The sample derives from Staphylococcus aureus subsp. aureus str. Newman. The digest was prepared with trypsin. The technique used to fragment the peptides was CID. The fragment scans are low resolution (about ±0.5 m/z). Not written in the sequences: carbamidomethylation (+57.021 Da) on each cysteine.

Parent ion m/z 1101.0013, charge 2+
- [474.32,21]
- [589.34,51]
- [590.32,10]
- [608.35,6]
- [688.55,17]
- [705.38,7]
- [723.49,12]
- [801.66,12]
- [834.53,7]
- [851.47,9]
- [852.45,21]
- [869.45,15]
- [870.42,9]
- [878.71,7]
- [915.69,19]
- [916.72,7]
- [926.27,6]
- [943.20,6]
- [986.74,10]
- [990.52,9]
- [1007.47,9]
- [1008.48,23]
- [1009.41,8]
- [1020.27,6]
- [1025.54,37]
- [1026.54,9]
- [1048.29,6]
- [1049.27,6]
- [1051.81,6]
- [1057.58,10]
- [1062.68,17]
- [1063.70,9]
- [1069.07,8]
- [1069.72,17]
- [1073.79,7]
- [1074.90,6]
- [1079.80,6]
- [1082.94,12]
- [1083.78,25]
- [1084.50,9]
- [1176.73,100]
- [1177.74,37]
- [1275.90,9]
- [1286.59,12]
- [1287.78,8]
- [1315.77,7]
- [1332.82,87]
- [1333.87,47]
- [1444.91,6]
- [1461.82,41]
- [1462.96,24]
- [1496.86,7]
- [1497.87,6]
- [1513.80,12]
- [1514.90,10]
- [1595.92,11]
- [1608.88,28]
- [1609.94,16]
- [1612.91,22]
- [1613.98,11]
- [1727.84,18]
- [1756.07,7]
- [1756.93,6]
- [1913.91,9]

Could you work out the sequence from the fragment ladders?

At charge 2+, a precursor m/z of 1101.0013 gives a neutral mass of 2199.988 Da.

For the y series, read from the C-terminus and start from water plus a proton (19.018):
y? 474.32: +455.30 = residues left unassigned
y? 589.34: +115.02 = D
y? 688.55: +99.21 = V
y? 801.66: +113.11 = L/I
y? 915.69: +114.03 = N
y? 1062.68: +146.99 = maybe F, or M(+15.99)
y? 1176.73: +114.05 = N
y? 1275.90: +99.17 = V
y? 1332.82: +56.92 = G
y? 1461.82: +129.00 = E
y? 1608.88: +147.06 = F
y? 1756.07: +147.19 = F
Final y -> MH+: 444.93 = residues left unassigned

b series, read from the N-terminus, beginning at a proton (1.007):
b? 869.45: +868.44 = residues left unassigned
b? 1025.54: +156.09 = a gap that could be R, or G + V
b? 1286.59: +261.05 = a gap that could be C(+57.02) + T, or F + N, or M(+15.99) + N
b? 1513.80: +227.21 = a gap that could be A + R, or K/Q + V, or L/I + N
b? 1612.91: +99.11 = V
b? 1727.84: +114.93 = D
b? 1913.91: +186.07 = W
Gap between the last b ion and the whole peptide (MH+, less water): 269.07 = a gap that could be L/I + R

From these steps alone: <444.93>FFEGVN<146.99>NLVDW<269.07>. Leu and Ile weigh the same, so both are written L.

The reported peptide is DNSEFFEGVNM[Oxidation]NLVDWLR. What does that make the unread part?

The gap of 444.93 is DNSE, calculated 445.144.
The gap of 146.99 is M[Oxidation], calculated 147.035.
The gap of 269.07 is LR, calculated 269.185.
Peptide mass: 2199.990 Da (calculated).

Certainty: very high, 99%
Marked peaks: y(3) at 474.32; y(4) at 589.34; y(5) at 688.55; y(6) at 801.66; y(7) at 915.69; y(8) at 1062.68; y(9) at 1176.73; y(10) at 1275.90; y(11) at 1332.82; y(12) at 1461.82; y(13) at 1608.88; y(14) at 1756.07; y(14)++ at 878.71; y(15)++ at 943.20; y(16)++ at 986.74; b(7) at 869.45; b(9) at 1025.54; b(11) at 1286.59; b(13) at 1513.80; b(14) at 1612.91; b(15) at 1727.84; b(16) at 1913.91; y(11)-NH3 at 1315.77; y(12)-NH3 at 1444.91; b(6)-NH3 at 723.49; b(7)-H2O at 851.47; b(7)-NH3 at 852.45; b(9)-H2O at 1007.47; b(9)-NH3 at 1008.48; b(13)-NH3 at 1496.86; y(4) iso1 at 590.32; b(7) iso1 at 870.42; y(7) iso1 at 916.72; b(9)-NH3 iso1 at 1009.41; b(9) iso1 at 1026.54; y(8) iso1 at 1063.70; y(9) iso1 at 1177.74; b(11) iso1 at 1287.78; y(11) iso1 at 1333.87; y(12) iso1 at 1462.96; b(13)-NH3 iso1 at 1497.87; b(13) iso1 at 1514.90; y(13) iso1 at 1609.94; b(14) iso1 at 1613.98; y(14) iso1 at 1756.93